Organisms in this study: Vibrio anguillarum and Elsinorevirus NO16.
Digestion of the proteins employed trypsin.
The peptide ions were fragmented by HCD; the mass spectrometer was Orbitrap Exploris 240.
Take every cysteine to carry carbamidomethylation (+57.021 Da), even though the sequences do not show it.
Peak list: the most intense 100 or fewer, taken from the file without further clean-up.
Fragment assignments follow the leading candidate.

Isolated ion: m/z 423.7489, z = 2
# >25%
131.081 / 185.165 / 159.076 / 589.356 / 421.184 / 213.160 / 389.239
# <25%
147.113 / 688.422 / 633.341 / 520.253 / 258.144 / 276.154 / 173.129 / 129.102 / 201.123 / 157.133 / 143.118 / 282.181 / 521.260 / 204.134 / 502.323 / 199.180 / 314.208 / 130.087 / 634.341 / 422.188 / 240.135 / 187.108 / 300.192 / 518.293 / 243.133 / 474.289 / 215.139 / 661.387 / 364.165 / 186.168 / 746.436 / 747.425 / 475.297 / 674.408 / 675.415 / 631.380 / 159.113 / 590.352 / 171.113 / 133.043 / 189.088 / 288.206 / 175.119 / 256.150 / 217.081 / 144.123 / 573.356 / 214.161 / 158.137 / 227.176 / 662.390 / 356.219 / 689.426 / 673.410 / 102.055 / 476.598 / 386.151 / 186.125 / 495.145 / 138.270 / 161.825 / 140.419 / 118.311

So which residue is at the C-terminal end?
The residue is lysine (K).

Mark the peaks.
y1+ (147.11) | y2+ (276.15) | y3+ (389.24) | y4+ (502.32) | y5+ (589.36) | y6+ (688.42) | b2+ (159.08) | b3+ (258.14) | y1-H2O+ (129.10) | y1-NH3+ (130.09) | b3-H2O+ (240.14) | a2+ (131.08) | internal-AV-CO (143.12) | internal-VS-CO (159.11) | internal-AV (171.11) | internal-SI-CO (173.13) | internal-VS (187.11) | internal-IL-CO (199.18) | internal-SI (201.12) | internal-LE-CO (215.14) | internal-IL (227.18) | internal-LE (243.13) | internal-VSI-H2O (282.18) | internal-VSI (300.19) | internal-SIL (314.21) | internal-ILE (356.22) | immonium E (102.06) | internal-AV-CO iso1 (144.12) | y6+ iso1 (689.43)

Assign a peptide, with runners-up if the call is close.
SAVSILEK (confidence 99%)

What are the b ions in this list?
b2 and b3.

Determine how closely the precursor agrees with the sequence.
m/z calculated: 423.7502. Resulting error: -3.1 ppm.